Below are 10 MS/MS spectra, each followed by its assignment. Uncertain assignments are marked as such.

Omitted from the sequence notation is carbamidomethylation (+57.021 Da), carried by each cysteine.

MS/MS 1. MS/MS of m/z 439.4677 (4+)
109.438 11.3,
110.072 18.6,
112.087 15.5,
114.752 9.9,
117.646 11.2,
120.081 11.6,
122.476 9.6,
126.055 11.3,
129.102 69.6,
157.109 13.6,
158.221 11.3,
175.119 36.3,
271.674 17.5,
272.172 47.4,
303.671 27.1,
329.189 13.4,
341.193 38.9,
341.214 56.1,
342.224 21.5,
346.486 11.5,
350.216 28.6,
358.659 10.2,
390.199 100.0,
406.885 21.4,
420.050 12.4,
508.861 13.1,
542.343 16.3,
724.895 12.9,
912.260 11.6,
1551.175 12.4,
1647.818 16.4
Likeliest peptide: unassigned

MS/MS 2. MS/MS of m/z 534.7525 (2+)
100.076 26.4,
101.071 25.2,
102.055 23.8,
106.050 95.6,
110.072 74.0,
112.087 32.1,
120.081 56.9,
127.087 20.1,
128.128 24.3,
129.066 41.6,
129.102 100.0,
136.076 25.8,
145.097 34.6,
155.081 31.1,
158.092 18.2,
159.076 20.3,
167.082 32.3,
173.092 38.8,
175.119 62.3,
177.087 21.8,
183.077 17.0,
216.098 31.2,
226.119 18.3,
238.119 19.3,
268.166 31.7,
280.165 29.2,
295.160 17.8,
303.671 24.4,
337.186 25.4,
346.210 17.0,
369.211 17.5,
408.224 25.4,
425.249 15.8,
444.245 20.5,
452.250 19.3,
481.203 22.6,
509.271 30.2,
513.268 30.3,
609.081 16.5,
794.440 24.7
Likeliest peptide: ATLTAS[Phospho]PLGAS
Conf.: medium, 65%
Close rivals: ATLT[Phospho]ASPLGAS, very low, 25%; AT[Phospho]LTASPLGAS, very low, 5%
These differ only in where the modification sits.
Marked peaks, assuming the first:
100.076 26.4 "none",
101.071 25.2 "none",
102.055 23.8 "none",
106.050 95.6 "y1",
110.072 74.0 "none",
112.087 32.1 "none",
120.081 56.9 "none",
127.087 20.1 "none",
128.128 24.3 "none",
129.066 41.6 "none",
129.102 100.0 "none",
136.076 25.8 "none",
145.097 34.6 "a2",
155.081 31.1 "b2-H2O",
158.092 18.2 "none",
159.076 20.3 "y2-H2O",
167.082 32.3 "none",
173.092 38.8 "b2",
175.119 62.3 "none",
177.087 21.8 "y2",
183.077 17.0 "none",
216.098 31.2 "y3-H2O",
226.119 18.3 "none",
238.119 19.3 "none",
268.166 31.7 "b3-H2O",
280.165 29.2 "none",
295.160 17.8 "none",
303.671 24.4 "none",
337.186 25.4 "none",
346.210 17.0 "none",
369.211 17.5 "b4-H2O",
408.224 25.4 "none",
425.249 15.8 "none",
444.245 20.5 "y5",
452.250 19.3 "none",
481.203 22.6 "none",
509.271 30.2 "none",
513.268 30.3 "y6-H3PO4",
609.081 16.5 "none",
794.440 24.7 "b9-H3PO4"

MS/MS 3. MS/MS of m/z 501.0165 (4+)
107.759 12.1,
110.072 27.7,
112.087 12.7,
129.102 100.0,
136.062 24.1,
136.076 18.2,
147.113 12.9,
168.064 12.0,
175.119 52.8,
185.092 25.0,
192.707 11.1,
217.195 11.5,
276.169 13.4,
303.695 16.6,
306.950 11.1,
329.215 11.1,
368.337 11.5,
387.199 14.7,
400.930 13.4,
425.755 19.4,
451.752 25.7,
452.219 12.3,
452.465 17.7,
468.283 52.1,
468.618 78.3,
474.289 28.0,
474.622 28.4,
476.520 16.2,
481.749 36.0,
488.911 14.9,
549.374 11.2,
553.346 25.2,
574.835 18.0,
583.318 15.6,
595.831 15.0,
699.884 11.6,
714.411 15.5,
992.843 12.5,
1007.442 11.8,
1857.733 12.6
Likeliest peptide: no confident match

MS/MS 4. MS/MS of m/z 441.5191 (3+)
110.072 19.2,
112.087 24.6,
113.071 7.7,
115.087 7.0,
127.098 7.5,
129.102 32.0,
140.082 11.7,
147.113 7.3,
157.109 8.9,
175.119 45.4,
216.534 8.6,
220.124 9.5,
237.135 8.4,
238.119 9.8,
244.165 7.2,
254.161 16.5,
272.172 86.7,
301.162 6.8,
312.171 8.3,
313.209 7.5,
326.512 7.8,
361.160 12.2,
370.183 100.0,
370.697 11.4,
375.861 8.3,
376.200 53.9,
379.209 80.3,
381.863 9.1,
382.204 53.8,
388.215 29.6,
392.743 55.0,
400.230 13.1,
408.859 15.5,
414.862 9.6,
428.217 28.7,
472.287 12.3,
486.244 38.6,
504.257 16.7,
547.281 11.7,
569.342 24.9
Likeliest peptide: SRGS[Phospho]PRYS[Phospho]PR
Conf.: fairly high, 95%
Formula: C48H81N19O21P2; Bonds covered: 4 of 9
Marked peaks:
110.072 19.2 "none",
112.087 24.6 "imm R-NH3",
113.071 7.7 "none",
115.087 7.0 "none",
127.098 7.5 "none",
129.102 32.0 "none",
140.082 11.7 "none",
147.113 7.3 "none",
157.109 8.9 "y1-H2O",
175.119 45.4 "y1",
216.534 8.6 "none",
220.124 9.5 "none",
237.135 8.4 "none",
238.119 9.8 "none",
244.165 7.2 "none",
254.161 16.5 "y2-H2O",
272.172 86.7 "y2",
301.162 6.8 "b3",
312.171 8.3 "b6-H3PO4^2+",
313.209 7.5 "none",
326.512 7.8 "none",
361.160 12.2 "b6^2+",
370.183 100.0 "b4-H3PO4",
370.697 11.4 "none",
375.861 8.3 "none",
376.200 53.9 "none",
379.209 80.3 "y6-H3PO4^2+",
381.863 9.1 "none",
382.204 53.8 "none",
388.215 29.6 "none",
392.743 55.0 "none",
400.230 13.1 "none",
408.859 15.5 "precursor-H3PO4^3+",
414.862 9.6 "none",
428.217 28.7 "none",
472.287 12.3 "none",
486.244 38.6 "none",
504.257 16.7 "y4-H3PO4",
547.281 11.7 "none",
569.342 24.9 "none"

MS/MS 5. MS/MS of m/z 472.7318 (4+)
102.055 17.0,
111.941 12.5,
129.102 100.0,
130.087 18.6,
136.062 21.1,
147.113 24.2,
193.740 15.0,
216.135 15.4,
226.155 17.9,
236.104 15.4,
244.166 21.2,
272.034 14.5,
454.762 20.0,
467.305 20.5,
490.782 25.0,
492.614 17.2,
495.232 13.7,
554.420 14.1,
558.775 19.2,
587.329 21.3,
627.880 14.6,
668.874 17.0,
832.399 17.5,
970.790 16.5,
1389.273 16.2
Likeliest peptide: unassigned

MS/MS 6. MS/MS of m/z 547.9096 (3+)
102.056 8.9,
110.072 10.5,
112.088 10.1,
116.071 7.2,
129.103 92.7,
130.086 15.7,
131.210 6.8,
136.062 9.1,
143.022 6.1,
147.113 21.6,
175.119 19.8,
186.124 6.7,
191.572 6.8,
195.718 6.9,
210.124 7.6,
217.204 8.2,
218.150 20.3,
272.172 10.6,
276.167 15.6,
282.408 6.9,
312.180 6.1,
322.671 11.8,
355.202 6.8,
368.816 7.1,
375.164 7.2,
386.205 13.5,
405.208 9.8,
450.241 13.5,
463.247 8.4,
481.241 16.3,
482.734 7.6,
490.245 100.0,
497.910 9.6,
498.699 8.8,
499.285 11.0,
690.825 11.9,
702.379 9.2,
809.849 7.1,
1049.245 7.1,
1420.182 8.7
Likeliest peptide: none found

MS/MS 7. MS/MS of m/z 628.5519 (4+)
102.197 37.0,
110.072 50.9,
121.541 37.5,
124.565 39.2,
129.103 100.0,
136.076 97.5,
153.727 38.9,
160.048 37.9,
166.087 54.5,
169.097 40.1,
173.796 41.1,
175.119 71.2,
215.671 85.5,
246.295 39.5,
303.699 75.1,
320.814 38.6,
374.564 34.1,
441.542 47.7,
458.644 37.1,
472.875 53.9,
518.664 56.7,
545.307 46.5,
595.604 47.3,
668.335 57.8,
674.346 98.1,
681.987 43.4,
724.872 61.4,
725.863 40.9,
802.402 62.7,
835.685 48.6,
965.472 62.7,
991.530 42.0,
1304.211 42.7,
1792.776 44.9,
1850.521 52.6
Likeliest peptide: unidentified

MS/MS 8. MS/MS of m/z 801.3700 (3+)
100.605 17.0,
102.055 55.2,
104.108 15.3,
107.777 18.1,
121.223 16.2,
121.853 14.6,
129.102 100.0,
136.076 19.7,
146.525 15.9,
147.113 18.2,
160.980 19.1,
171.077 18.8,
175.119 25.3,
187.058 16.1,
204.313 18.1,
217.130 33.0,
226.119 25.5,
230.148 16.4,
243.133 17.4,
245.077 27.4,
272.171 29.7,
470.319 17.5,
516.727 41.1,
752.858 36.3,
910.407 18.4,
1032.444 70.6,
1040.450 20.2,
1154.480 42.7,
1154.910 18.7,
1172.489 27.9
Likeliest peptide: no reliable match

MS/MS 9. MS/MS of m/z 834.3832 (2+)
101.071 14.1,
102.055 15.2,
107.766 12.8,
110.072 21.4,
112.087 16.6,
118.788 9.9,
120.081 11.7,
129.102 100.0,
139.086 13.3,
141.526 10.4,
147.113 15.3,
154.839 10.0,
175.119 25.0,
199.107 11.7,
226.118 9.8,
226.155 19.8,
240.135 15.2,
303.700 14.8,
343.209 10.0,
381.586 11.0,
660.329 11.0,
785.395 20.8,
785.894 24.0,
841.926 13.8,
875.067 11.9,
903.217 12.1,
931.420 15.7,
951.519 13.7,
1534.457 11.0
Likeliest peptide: no reliable match

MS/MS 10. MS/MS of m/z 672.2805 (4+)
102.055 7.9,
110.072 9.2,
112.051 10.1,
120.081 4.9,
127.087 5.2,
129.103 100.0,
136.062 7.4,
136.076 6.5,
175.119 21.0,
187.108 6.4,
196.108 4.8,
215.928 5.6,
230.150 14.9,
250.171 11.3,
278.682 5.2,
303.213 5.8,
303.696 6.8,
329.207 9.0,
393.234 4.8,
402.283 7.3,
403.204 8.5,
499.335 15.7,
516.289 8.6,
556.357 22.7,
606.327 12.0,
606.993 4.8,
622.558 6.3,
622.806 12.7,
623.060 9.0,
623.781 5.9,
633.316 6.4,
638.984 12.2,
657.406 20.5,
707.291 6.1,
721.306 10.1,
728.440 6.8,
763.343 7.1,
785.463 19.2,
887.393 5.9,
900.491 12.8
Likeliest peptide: no peptide assigned

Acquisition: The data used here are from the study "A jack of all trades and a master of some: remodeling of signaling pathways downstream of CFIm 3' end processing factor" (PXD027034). This sample is of Homo sapiens origin. Spectrometer: Q Exactive HF.